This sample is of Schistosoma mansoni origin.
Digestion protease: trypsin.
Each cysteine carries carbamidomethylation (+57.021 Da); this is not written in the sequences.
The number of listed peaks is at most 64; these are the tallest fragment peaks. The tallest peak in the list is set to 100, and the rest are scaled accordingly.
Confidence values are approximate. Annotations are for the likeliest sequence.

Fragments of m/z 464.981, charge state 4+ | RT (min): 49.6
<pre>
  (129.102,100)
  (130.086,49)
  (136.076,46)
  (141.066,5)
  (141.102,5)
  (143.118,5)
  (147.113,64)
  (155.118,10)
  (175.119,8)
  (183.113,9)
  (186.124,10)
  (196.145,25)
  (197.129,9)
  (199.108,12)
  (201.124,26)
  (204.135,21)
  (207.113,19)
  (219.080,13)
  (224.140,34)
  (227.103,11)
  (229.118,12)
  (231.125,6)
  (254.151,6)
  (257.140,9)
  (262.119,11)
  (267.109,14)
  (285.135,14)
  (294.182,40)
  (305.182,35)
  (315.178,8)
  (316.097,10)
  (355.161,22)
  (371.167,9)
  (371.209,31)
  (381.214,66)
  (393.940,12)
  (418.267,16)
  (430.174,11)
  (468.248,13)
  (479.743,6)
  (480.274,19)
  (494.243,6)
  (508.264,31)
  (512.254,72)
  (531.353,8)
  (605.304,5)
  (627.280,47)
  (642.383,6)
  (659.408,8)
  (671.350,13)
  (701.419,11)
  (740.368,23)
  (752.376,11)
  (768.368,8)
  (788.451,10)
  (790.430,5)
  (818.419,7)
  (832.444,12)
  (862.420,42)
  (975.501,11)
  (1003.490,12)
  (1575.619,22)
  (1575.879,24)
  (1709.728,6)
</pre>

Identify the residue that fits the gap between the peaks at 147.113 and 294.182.
The gap equals 147.069 and corresponds to phenylalanine (F), which has a residue mass of 147.068.

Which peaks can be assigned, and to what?
y1 +K at 147.113, y2 +F at 294.182, y3 +S at 381.214, y4 +M at 512.254, y5 +D at 627.280, y6 +L at 740.368, b5 at 671.350, b6 +F at 818.419, y1-H2O at 129.102, y1-NH3 at 130.086, y4-H2O at 494.243, a6 at 790.430, internal-HEY at 430.174, imm(Y) at 136.076

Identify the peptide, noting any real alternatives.
LKHEYFNANLDMSFK (99%)